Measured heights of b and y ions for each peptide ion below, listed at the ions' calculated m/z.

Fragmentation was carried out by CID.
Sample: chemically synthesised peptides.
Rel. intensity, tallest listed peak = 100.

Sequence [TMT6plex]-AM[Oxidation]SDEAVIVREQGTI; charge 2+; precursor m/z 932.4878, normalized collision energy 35
301.207 8 b1
401.725 1 y7++
448.243 2 b2
535.275 1 b3
547.272 1 y5
650.302 32 b4
659.355 9 b10++
703.373 20 y6
723.877 10 b11++
779.344 17 b5
787.906 14 b12++
802.442 21 y7
816.417 8 b13++
850.381 13 b6
866.940 11 b14++
915.526 27 y8
949.450 18 b7
1014.594 12 y9
1062.534 17 b8
1085.631 37 y10
1161.602 13 b9
1214.674 100 y11
1317.703 1 b10
1329.701 9 y12
1416.733 13 y13
1563.768 4 y14

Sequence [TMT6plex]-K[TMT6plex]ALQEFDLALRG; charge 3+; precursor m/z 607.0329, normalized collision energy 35
294.218 4 b1++
329.736 7 b2++
345.224 1 y3
386.278 10 b3++
416.262 4 y4
450.308 16 b4++
514.829 23 b5++
529.346 39 y5
587.428 6 b1
588.363 17 b6++
644.373 5 y6
645.877 100 b7++
658.465 2 b2
702.419 20 b8++
737.937 28 b9++
771.549 5 b3
791.441 9 y7
794.479 6 b10++
920.484 6 y8
1048.542 5 y9
1161.626 1 y10
1232.663 2 y11

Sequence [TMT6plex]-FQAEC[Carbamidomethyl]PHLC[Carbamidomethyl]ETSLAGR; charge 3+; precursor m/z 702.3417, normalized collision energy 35
232.140 2 y2
302.674 4 y6++
303.178 2 y3
367.196 2 y7++
377.239 6 b1
416.262 5 y4
503.294 9 y5
505.297 15 b2
550.263 65 b7++
572.282 19 y10++
576.334 15 b3
604.341 20 y6
606.805 24 b8++
620.809 32 y11++
686.821 24 b9++
705.377 13 b4
733.384 19 y7
751.342 19 b10++
765.345 2 y13++
800.864 5 y14++
801.866 4 b11++
845.382 7 b12++
865.408 66 b5
893.415 100 y8
901.924 2 b13++
962.460 1 b6
965.953 4 b15++
1006.499 54 y9
1099.519 3 b7
1143.557 8 y10
1212.603 2 b8
1240.610 8 y11
1400.641 1 y12

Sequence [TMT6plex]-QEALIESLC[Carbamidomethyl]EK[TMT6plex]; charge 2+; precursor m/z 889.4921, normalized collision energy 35
358.229 24 b1
376.276 28 y1
487.271 63 b2
505.318 15 y2
558.308 68 b3
665.349 45 y3
671.393 100 b4
778.433 25 y4
784.477 72 b5
865.465 82 y5
913.519 59 b6
994.508 90 y6
1000.551 19 b7
1107.592 71 y7
1113.635 7 b8
1220.676 37 y8
1273.666 12 b9
1291.713 47 y9
1402.708 21 b10
1420.755 33 y10

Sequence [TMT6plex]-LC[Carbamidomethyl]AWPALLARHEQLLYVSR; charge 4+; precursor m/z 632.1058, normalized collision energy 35
343.254 2 b1
361.219 3 y3
495.616 2 y12+++
503.285 5 b2
504.280 2 y8++
506.957 2 b11+++
524.283 13 y4
533.311 2 y13+++
549.971 5 b12+++
556.990 1 y14+++
572.809 3 y9++
574.322 34 b3
589.341 100 y15+++
592.657 13 b13+++
637.367 6 y5
650.860 8 y10++
668.047 15 b15+++
675.046 2 y17+++
686.378 21 y11++
691.402 2 b10++
722.401 4 b16+++
728.390 4 y18+++
742.920 29 y12++
750.451 9 y6
755.424 2 b17+++
760.401 44 b4
784.435 4 b18+++
799.462 31 y13++
824.453 4 b12++
834.981 22 y14++
878.509 2 y7
883.507 97 y15++
888.482 4 b13++
928.491 7 b6
945.024 1 b14++
1001.567 1 b15++
1041.575 2 b7

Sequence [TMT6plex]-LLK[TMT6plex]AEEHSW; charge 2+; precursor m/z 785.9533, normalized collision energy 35
292.129 2 y2
343.254 7 b1
344.140 1 y5++
429.188 9 y3
442.820 3 b4++
456.338 6 b2
507.342 19 b5++
558.231 13 y4
571.863 48 b6++
614.830 2 y8++
640.392 97 b7++
683.908 100 b8++
687.273 3 y5
758.310 6 y6
813.596 11 b3
884.633 6 b4
1013.676 23 b5
1115.568 8 y7
1142.719 27 b6
1228.652 9 y8
1279.777 2 b7

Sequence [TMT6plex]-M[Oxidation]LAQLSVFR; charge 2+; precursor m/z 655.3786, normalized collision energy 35
311.190 3 y5++
322.187 14 y2
377.206 38 b1
421.256 11 y3
490.290 26 b2
508.288 25 y4
561.327 28 b3
621.372 18 y5
689.385 35 b4
749.430 42 y6
802.469 24 b5
820.468 66 y7
889.501 22 b6
933.552 100 y8
988.570 27 b7
1135.638 30 b8

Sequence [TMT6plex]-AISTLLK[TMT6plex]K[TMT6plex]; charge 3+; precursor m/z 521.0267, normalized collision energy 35
301.207 38 b1
367.270 15 y2++
376.276 37 y1
414.291 29 b2
423.812 22 y3++
480.355 19 y4++
501.323 14 b3
530.878 20 y5++
574.394 90 y6++
593.402 47 b7++
602.371 48 b4
630.936 100 y7++
715.455 19 b5
733.534 15 y2
828.539 10 b6
846.618 10 y3
959.702 4 y4
1060.749 2 y5
1147.781 2 y6

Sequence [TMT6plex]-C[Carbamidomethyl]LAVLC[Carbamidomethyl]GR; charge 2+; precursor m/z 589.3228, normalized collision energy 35
175.119 4 y1
232.140 6 y2
390.201 51 b1
392.171 15 y3
503.285 38 b2
505.255 30 y4
574.322 70 b3
604.324 26 y5
673.390 100 b4
675.361 58 y6
786.474 80 b5
788.445 78 y7
946.505 23 b6
1003.527 15 b7